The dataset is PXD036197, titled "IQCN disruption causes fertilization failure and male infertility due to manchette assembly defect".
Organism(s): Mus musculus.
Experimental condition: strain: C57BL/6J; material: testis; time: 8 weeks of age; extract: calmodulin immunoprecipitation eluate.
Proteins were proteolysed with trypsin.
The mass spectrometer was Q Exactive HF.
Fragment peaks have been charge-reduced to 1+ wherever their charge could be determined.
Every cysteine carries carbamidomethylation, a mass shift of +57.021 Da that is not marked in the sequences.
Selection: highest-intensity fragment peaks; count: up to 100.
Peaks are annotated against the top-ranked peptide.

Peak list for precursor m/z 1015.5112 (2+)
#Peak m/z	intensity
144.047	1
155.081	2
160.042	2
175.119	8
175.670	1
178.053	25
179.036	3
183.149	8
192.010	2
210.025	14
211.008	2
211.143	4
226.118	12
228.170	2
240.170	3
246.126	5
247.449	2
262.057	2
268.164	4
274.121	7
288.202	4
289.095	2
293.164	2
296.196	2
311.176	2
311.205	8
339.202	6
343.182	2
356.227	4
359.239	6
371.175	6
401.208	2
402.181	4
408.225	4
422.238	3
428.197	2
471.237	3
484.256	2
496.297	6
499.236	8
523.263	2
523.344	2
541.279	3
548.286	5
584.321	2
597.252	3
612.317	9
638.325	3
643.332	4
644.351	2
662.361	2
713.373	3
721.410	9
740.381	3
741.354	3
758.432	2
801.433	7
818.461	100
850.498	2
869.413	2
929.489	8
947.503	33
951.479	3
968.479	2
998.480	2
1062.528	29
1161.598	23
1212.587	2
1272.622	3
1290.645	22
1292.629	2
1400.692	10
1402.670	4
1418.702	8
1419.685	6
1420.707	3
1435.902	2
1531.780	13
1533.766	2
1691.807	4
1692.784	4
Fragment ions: 155.08 -> int. GP | 175.12 -> y1 | 183.15 -> int. PL-CO | 211.14 -> int. PL | 226.12 -> b3 | 246.13 -> int. LC-CO | 268.16 -> int. GPL | 274.12 -> int. LC | 288.20 -> y2 | 311.21 -> a4 | 339.20 -> b4 | 359.24 -> y3 | 371.18 -> int. PLC | 402.18 -> int. CLQ | 428.20 -> int. GPLC | 471.24 -> a5 | 484.26 -> int. PLCL | 496.30 -> y4 | 499.24 -> b5 | 584.32 -> a6 | 612.32 -> b6 | 644.35 -> int. PPQHAL | 721.41 -> y6 | 740.38 -> b7 | 741.35 -> int. PLCLQE | 801.43 -> y7-NH3 | 818.46 -> y7 | 869.41 -> b8 | 929.49 -> y8-H2O | 947.50 -> y8 | 951.48 -> y16 2+ | 968.48 -> b9 | 1062.53 -> y9 | 1161.60 -> y10 | 1272.62 -> y11-H2O | 1290.65 -> y11 | 1400.69 -> y12-H2O | 1418.70 -> y12 | 1531.78 -> y13 | 1691.81 -> y14
Candidate sequences:
  AGPLCLQEVDEPPQHALR (confidence 99%)
Mods: only the fixed ones
Chemical formula: C87H140N26O28S
Calculated monoisotopic mass: 2029.0051 Da
Precursor error: +1.3 ppm
Intensity explained: 74%
Source protein: Phosphatidylethanolamine-binding protein 1 (Pebp1, P70296)
Organism: Mus musculus
Cleavage: one end was not made by the enzyme
Stretches of unproven order: A1-G2, P13-Q14